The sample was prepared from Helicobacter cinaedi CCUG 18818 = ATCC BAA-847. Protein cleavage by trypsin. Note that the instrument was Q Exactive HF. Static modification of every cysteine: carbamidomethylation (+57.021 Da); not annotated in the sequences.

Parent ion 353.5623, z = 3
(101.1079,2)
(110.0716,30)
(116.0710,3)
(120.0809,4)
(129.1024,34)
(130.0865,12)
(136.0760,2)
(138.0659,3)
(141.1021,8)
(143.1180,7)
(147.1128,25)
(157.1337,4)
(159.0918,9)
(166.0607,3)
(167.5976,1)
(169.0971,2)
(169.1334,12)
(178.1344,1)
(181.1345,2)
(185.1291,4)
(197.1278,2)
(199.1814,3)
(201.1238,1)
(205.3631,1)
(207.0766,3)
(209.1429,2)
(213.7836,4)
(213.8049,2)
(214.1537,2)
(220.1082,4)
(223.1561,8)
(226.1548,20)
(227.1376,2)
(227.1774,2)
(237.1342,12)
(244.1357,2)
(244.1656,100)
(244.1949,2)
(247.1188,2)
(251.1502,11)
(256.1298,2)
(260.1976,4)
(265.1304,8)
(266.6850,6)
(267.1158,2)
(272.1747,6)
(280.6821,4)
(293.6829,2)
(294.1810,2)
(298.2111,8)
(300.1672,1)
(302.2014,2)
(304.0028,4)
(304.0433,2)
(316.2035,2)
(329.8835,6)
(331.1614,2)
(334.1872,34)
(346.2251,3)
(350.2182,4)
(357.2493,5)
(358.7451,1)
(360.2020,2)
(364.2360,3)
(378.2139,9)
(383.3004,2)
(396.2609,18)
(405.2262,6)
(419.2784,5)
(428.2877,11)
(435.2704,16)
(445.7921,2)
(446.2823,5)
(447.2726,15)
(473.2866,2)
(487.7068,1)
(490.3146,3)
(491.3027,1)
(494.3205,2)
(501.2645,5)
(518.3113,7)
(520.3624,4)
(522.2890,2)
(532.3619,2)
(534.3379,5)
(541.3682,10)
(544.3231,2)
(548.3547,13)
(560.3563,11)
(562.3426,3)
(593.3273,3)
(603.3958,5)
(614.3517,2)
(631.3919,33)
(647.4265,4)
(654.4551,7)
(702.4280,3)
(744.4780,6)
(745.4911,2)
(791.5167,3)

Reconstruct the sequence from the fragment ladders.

With a charge of 3+, the precursor at m/z 353.5623 amounts to 1057.665 Da as a neutral molecule.

y series from the C-terminal end, starting value H2O + H+ (19.018):
y1 147.1128: +128.0950 = K
y2 244.1656: +97.0528 = P
y3 357.2493: +113.0837 = L/I
y4 428.2877: +71.0384 = A
y5 541.3682: +113.0805 = L/I
y6 654.4551: +113.0869 = L/I
y7 791.5167: +137.0616 = H
Intact peptide (MH+) less the final y ion: 267.16 = a gap that this step does not resolve

Starting from a proton (1.007), the b series reads from the N-terminus:
b2 169.0971: +168.0898 = a gap, perhaps A + P
b4 405.2262: +236.1291 = a gap, perhaps H + V
b5 518.3113: +113.0851 = L/I
b6 631.3919: +113.0806 = L/I
b7 702.4280: +71.0361 = A
Whole peptide (MH+, less water) minus the last b ion: 338.23 = a gap that this step does not resolve

Across the two ladders, b 169.0971 to the complement of y 791.5167: 99.07 = V

Sequence with mass gaps: [168.0898 Da]VHLLALPK. Read L as L or I.

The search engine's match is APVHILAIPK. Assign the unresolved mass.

The gap of 168.0898 is AP, calculated 168.090.
Whole peptide: calculated 1057.665 Da, measured 1057.665.

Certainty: 0.99
Peak labels: y1 147.1128, y2 244.1656, y3 357.2493, y4 428.2877, y5 541.3682, y6 654.4551, y7 791.5167, y7^2+ 396.2609, y8^2+ 445.7921, y9^2+ 494.3205, y9^3+ 329.8835, b2 169.0971, b4 405.2262, b5 518.3113, b6 631.3919, b6^2+ 316.2035, b7 702.4280, y1-18 129.1024, y1-17 130.0865, y2-18 226.1548, y2-17 227.1376, a2 141.1021, a5 490.3146, a6 603.3958, internal-LA-28 157.1337, internal-PV-28 169.1334, internal-LA 185.1291, internal-PV 197.1278, internal-IL-28 199.1814, internal-HI-28 223.1561, internal-IL 227.1774, internal-VH 237.1342, internal-HI 251.1502, internal-ILA 298.2111, internal-PVH 334.1872, internal-VHI 350.2182, internal-HIL 364.2360, internal-HILA 435.2704, internal-PVHI 447.2726, internal-PVHIL 560.3563, imm K 101.1079, imm H 110.0716